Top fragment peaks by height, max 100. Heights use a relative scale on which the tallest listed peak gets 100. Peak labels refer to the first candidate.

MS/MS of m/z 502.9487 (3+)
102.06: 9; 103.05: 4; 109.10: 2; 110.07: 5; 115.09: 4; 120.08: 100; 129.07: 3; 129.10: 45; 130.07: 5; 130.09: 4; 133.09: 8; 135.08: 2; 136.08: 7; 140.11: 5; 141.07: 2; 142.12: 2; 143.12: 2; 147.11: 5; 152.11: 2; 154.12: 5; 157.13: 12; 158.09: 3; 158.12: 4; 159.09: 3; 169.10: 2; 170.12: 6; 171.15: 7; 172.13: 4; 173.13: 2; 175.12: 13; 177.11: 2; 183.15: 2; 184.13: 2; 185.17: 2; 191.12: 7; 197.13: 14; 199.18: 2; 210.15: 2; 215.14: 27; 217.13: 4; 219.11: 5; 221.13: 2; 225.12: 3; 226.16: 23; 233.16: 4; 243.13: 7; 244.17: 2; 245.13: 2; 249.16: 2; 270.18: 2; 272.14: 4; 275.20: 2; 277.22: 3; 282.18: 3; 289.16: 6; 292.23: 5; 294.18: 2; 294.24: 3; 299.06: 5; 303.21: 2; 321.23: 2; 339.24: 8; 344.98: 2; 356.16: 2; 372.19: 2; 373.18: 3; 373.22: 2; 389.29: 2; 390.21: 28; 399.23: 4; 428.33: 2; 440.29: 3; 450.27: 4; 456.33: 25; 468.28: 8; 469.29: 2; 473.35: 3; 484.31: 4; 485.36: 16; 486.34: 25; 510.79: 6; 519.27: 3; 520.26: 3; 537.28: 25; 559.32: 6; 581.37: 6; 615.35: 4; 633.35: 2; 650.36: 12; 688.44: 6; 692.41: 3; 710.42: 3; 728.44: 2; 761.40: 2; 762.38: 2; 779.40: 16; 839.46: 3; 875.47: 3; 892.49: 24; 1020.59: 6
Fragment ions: 102.06 = a1 | 120.08 = F immonium | 158.09 = y1-NH3 | 175.12 = y1 | 215.14 = a2 | 217.13 = internal-FP-CO | 225.12 = b2-H2O | 226.16 = internal-PK | 243.13 = b2 | 245.13 = internal-FP | 272.14 = y2-NH3 | 289.16 = y2 | 339.24 = internal-PKL | 372.19 = b3-H2O | 373.18 = y3-NH3 | 373.22 = internal-FPK | 468.28 = internal-PKLE | 484.31 = internal-KLEL | 510.79 = y8++ | 519.27 = y4-H2O | 520.26 = y4-NH3 | 537.28 = y4 | 559.32 = b9++ | 581.37 = internal-PKLEL | 615.35 = b5 | 650.36 = y5 | 710.42 = b6-H2O | 728.44 = b6 | 761.40 = y6-H2O | 762.38 = y6-NH3 | 779.40 = y6 | 839.46 = b7-H2O | 875.47 = y7-NH3 | 892.49 = y7 | 1020.59 = y8
ID: ELFPKLELFTNR
Estimated probability: 99%
Error: +0.0 ppm
Protein's organism: Homo sapiens
Order not shown by the fragments: E1-L2, F3-P4

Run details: Sample: Homo sapiens. Experimental condition: material: peripheral blood mononuclear cells; treatment: untreated control; extract: nuclear proteins; method: Q Exactive LC-MS/MS. Enzymatic digestion was performed using trypsin. Fragmentation | HCD.